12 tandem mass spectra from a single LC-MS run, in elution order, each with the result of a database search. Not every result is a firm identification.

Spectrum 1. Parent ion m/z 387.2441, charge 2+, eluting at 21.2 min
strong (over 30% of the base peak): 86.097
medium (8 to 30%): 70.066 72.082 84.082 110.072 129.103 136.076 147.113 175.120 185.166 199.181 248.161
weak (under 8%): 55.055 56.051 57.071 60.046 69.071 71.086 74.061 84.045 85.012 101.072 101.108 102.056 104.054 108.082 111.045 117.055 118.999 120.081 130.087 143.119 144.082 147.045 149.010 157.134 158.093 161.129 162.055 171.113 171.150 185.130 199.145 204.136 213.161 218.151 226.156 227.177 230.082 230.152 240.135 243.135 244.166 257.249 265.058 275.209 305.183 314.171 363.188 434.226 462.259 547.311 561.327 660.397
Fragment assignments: y(1) (147.113); y(2) (248.161); y(3) (363.188); y(4) (462.259); y(5) (561.327); y(6) (660.397); b(2) (213.161); y(1)-H2O (129.103); y(1)-NH3 (130.087); y(2)-H2O (230.152); a(2) (185.166); VV-CO internal (171.150); VV internal (199.145); VVD internal (314.171); immonium V (72.082); immonium T (74.061); immonium K-NH3 (84.082); immonium L/I (86.097); immonium K (101.108)
Match: LVVVDTK
Confidence in the match: fairly high
Mods: none | Elemental formula: C35H64N8O11 | Order not fixed by the main ion series: none

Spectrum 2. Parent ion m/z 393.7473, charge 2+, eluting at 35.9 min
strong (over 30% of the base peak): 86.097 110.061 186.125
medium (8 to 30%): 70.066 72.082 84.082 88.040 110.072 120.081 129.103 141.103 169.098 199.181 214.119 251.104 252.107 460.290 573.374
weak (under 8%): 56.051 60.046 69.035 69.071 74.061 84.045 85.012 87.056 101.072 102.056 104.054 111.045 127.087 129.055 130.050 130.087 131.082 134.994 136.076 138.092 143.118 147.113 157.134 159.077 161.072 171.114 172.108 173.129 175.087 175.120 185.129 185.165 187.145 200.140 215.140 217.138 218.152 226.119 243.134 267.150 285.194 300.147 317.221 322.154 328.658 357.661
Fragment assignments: -
Match: unidentified

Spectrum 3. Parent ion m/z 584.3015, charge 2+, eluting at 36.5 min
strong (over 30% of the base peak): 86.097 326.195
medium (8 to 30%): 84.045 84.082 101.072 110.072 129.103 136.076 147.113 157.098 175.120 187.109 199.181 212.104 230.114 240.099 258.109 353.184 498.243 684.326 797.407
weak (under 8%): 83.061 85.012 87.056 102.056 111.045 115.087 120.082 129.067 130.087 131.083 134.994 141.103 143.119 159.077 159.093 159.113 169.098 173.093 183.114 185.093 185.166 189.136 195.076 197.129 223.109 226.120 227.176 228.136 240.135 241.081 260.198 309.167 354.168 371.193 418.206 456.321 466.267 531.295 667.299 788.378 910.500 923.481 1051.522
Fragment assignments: y(1) (189.136); y(2) (326.195); y(4) (498.243); y(5) (684.326); y(6) (797.407); y(7) (910.500); b(2) (258.109); b(3) (371.193); y(2)-NH3 (309.167); y(5)-NH3 (667.299); b(2)-H2O (240.099); b(2)-NH3 (241.081); b(3)-H2O (353.184); b(3)-NH3 (354.168); b(4)-H2O (466.267); a(1) (101.072); a(2) (230.114); II-CO internal (199.181); II internal (227.176); immonium E-H2O (84.045); immonium L/I (86.097); immonium E (102.056); immonium H (110.072); immonium W (159.093)
Match: QEIIWGDHR(me)
Confidence in the match: fairly high
Mods: methylation on R9 | Elemental formula: C52H78N16O15 | Order not fixed by the main ion series: Q1-E2, G6-D7

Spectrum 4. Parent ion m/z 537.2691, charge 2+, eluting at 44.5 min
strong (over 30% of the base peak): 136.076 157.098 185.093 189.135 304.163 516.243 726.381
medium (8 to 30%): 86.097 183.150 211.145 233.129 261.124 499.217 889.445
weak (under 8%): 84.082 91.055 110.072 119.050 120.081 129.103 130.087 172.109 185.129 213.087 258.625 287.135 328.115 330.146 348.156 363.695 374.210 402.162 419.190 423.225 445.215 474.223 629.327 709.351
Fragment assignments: y(1) (189.135); y(2) (304.163); y(3) (419.190); y(4) (516.243); y(4)²⁺ (258.625); y(5) (629.327); y(6) (726.381); y(6)²⁺ (363.695); y(7) (889.445); b(2) (185.093); b(3) (348.156); y(1)-NH3 (172.109); y(2)-NH3 (287.135); y(3)-NH3 (402.162); y(4)-NH3 (499.217); y(6)-NH3 (709.351); b(3)-H2O (330.146); a(2) (157.098); PL-CO internal (183.150); PL internal (211.145); PD internal (213.087); PY-CO internal (233.129); PY internal (261.124); PDD internal (328.115); YPL internal (374.210); PLPD internal (423.225); immonium L/I (86.097); immonium Y (136.076)
Match: SPYPLPDDR(me)
Confidence in the match: fairly high
Mods: methylation on R9 | Elemental formula: C48H72N12O16 | Order not fixed by the main ion series: S1-P2

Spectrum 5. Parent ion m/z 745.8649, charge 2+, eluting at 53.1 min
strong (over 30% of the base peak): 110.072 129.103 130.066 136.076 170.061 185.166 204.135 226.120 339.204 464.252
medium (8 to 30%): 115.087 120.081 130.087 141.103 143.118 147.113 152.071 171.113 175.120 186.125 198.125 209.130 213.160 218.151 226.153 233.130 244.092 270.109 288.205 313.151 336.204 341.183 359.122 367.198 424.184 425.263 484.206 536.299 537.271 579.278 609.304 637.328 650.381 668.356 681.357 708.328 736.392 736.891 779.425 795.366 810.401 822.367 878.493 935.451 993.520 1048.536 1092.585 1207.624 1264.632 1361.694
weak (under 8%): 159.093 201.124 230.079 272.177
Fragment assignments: y(1) (147.113); y(2) (204.135); y(3) (367.198); y(4) (464.252); y(5) (579.278); y(6) (708.328); y(7) (822.367); y(8) (935.451); y(9) (1048.536); y(11)²⁺ (637.328); y(1)-H2O (129.103); y(1)-NH3 (130.087); y(2)-H2O (186.125); b(4)-H2O (424.184); b(5)-H2O (537.271); SPQ internal (313.151); PQL internal (339.204); NED internal (359.122); immonium Y (136.076)
Match: ESPQLINEDPYGK at M+1
Confidence in the match: high
Mods: none | Elemental formula: C65H100N16O24 | Protein's organism: Kuenenia stuttgartiensis | Order not fixed by the main ion series: E1-S2, P3-Q4

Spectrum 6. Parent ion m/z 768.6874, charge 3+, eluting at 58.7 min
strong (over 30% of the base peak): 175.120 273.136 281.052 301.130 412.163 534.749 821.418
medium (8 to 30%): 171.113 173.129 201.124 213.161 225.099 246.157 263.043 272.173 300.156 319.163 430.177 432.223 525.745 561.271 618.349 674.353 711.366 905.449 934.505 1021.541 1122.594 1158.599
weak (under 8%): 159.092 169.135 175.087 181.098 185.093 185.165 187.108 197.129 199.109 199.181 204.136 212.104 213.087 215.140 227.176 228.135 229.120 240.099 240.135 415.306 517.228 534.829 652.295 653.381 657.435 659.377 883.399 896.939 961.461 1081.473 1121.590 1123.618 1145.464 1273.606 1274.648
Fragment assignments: y(1) (175.120); y(3) (432.223); y(4) (561.271); y(5) (674.353); y(6) (821.418); y(7) (934.505); y(8) (1021.541); y(9) (1158.599); y(10) (1273.606); b(2) (301.130); b(3) (430.177); b(9) (1145.464); b(3)-H2O (412.163); b(9)-CH4SO (1081.473); a(2) (273.136)
Match: HYEPM(ox)ENLDHSIFIEQER at M+1
Confidence in the match: fairly high
Mods: oxidation on M5 | Elemental formula: C100H147N27O34S | Protein's organism: Kuenenia stuttgartiensis | Order not fixed by the main ion series: H1-Y2, P4-L8, Q16-E17

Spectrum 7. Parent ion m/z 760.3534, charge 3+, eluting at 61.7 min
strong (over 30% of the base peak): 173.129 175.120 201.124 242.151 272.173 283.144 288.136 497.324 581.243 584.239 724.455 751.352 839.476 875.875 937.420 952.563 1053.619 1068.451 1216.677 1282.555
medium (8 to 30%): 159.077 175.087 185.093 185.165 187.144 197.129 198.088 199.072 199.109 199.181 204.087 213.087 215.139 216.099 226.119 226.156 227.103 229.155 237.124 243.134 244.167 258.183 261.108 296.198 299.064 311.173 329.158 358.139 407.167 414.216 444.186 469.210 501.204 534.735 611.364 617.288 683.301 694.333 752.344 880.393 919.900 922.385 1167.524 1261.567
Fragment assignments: y(1) (175.120); y(3) (329.158); y(4) (444.186); y(5) (581.243); y(6) (694.333); y(7) (751.352); y(8) (880.393); y(9) (937.420); y(9)²⁺ (469.210); y(10) (1068.451); y(10)²⁺ (534.735); y(11) (1167.524); y(12) (1282.555); y(16)²⁺ (875.875); b(2) (201.124); b(3)-H2O (296.198); a(2) (173.129); NQD internal (358.139); PENQDV internal (683.301)
Match: ISIQSPENQDVMGEGLHDN(-nh3)GR
Confidence in the match: medium

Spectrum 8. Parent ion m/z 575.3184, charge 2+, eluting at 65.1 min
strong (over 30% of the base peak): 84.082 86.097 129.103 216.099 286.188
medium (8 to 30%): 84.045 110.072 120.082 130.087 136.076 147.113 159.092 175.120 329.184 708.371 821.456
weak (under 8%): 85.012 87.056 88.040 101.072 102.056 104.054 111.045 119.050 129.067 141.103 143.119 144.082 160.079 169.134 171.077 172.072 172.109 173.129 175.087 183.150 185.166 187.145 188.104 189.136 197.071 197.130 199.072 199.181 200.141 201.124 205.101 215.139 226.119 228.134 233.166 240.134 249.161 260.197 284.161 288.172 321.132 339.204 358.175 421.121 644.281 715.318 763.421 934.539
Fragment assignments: y(1) (175.120); y(6) (708.371); y(7) (821.456); y(8) (934.539); b(2) (216.099); b(3) (329.184); y(3)-NH3 (358.175); b(2)-NH3 (199.072); a(2) (188.104); NI-CO internal (200.141); NI internal (228.134); immonium L/I (86.097); immonium N (87.056); immonium Y (136.076)
Match: TNIIGYIGE(me)R
Confidence in the match: very low
Other contenders: TNIIGYIGER(me) - very low
Too few site-determining ions to place the modification firmly.

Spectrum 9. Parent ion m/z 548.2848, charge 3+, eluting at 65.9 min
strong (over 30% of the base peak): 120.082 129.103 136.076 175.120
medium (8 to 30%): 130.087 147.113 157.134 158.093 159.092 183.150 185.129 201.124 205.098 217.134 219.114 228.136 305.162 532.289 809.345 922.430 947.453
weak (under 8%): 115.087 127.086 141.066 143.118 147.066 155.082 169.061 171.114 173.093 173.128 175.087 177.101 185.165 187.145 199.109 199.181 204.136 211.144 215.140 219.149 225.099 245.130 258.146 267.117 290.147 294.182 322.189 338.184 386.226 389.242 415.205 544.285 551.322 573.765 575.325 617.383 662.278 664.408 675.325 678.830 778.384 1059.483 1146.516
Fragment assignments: y(1) (175.120); y(2) (290.147); y(4)²⁺ (267.117); y(5) (662.278); y(6) (809.345); y(7) (922.430); y(8) (1059.483); y(9) (1146.516); y(9)²⁺ (573.765); y(11)²⁺ (678.830); b(2) (185.129); y(1)-NH3 (158.093); a(2) (157.134); ISH internal (338.184); immonium F (120.082)
Match: IATPISHLFENEDR at M+1
Confidence in the match: high
Mods: none | Elemental formula: C72H112N20O24 | Protein's organism: Kuenenia stuttgartiensis | Order not fixed by the main ion series: I1-A2, P4-I5, N11-E12

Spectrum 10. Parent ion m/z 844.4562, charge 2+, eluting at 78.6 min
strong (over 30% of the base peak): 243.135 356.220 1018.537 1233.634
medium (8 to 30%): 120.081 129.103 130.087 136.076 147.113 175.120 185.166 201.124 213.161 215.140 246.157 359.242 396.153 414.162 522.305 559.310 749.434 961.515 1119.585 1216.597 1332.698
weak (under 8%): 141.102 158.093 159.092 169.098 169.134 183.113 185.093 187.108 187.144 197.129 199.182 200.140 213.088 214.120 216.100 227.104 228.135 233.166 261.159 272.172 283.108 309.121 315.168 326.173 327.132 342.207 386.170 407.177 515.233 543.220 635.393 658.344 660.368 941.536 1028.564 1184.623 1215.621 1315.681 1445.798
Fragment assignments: y(2) (246.157); y(3) (359.242); y(4) (522.305); y(5) (635.393); y(6) (749.434); y(8) (961.515); y(9) (1018.537); y(10) (1119.585); y(11) (1233.634); y(12) (1332.698); b(2) (243.135); b(3) (356.220); y(11)-H2O (1215.621); y(11)-NH3 (1216.597); y(12)-NH3 (1315.681); y(12)-NH3²⁺ (658.344); a(2) (215.140); PD-CO internal (185.093); IV-CO internal (185.166); NI-CO internal (200.140); PD internal (213.088); IV internal (213.161); VN internal (214.120); NT internal (216.100); NI internal (228.135); VNT internal (315.168); PDN internal (327.132); EIV internal (342.207); immonium Y (136.076)
Match: LEIVNTGPDNIYLGR(me)
Confidence in the match: low

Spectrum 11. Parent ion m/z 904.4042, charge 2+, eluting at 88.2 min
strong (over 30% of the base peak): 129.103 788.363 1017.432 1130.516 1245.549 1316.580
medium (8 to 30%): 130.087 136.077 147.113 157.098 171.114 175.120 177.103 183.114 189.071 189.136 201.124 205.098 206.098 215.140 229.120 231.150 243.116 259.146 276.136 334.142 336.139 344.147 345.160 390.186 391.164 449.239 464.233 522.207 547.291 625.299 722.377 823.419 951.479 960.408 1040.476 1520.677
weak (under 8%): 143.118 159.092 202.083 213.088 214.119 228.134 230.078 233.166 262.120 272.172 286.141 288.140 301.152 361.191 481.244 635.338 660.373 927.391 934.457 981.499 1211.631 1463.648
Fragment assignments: y(1) (175.120); y(3) (481.244); y(5) (625.299); y(6) (788.363); y(8) (960.408); y(9) (1017.432); y(10) (1130.516); y(11) (1245.549); y(12) (1316.580); y(13) (1463.648); y(14) (1520.677); b(2) (157.098); b(3) (288.140); b(4) (345.160); y(2)-NH3 (301.152); a(2) (129.103); IG-CO internal (143.118); IG internal (171.114); GF-CO internal (177.103); MG internal (189.071); DI-CO internal (201.124); GF internal (205.098); IGG internal (228.134); DI internal (229.120); GGD internal (230.078); GFA internal (276.136); DIG internal (286.141); FAD internal (334.142); MGF internal (336.139); GFAD internal (391.164); immonium Y (136.077)
Match: GVMGFADIGGDYGSYE(me)R
Confidence in the match: medium
Other contenders: GVMGFADIGGDYGSYER(me) - very low
Too few site-determining ions to place the modification firmly.

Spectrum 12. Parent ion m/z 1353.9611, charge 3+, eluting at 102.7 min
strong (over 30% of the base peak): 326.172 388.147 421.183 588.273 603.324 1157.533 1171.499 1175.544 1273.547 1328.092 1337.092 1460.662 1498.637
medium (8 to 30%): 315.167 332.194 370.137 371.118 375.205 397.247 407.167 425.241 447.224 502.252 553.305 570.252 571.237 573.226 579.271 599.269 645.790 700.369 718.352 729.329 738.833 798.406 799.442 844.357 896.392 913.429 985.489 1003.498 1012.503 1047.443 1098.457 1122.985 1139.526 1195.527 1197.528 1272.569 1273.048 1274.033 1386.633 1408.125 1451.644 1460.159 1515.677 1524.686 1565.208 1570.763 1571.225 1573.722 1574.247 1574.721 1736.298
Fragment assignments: y(3) (332.194); y(4) (447.224); y(5) (603.324); y(6) (718.352); y(8) (1003.498); y(8)²⁺ (502.252); y(10) (1175.544); y(13) (1574.721); b(3) (315.167); b(6) (588.273); b(8) (798.406); b(9) (913.429); b(10) (1012.503); y(8)-H2O (985.489); y(10)-H2O (1157.533); y(10)-H2O²⁺ (579.271); y(11)-NH3 (1272.569); y(12)-H2O²⁺ (729.329); y(23)-NH3²⁺ (1328.092); b(6)-H2O (570.252); b(6)-NH3 (571.237); DPL internal (326.172); VQF internal (375.205); NTGD internal (388.147); PLDV internal (425.241); PLDVQF internal (700.369)
Match: SLNTGDPLDVQFVPGESTYFNMAVWNGDREDRN(deam)GQK at M+2
Confidence in the match: fairly high
Mods: deamidation on N33 | Elemental formula: C175H261N49O61S | Protein's organism: Kuenenia stuttgartiensis | Order not fixed by the main ion series: S1-N3, T4-D6, P7-L8, Q11-A23, V24-N26, G27-D28, R29-E30, G34-K36

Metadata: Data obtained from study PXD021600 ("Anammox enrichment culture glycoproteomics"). Species in the dataset: Candidatus Kuenenia stuttgartensis and Candidatus Brocadia sapporoensis. Sample conditions: material: enrichment culture biomass. Proteolysis was carried out with trypsin. Tandem mass spectra were obtained on Q Exactive by means of HCD fragmentation.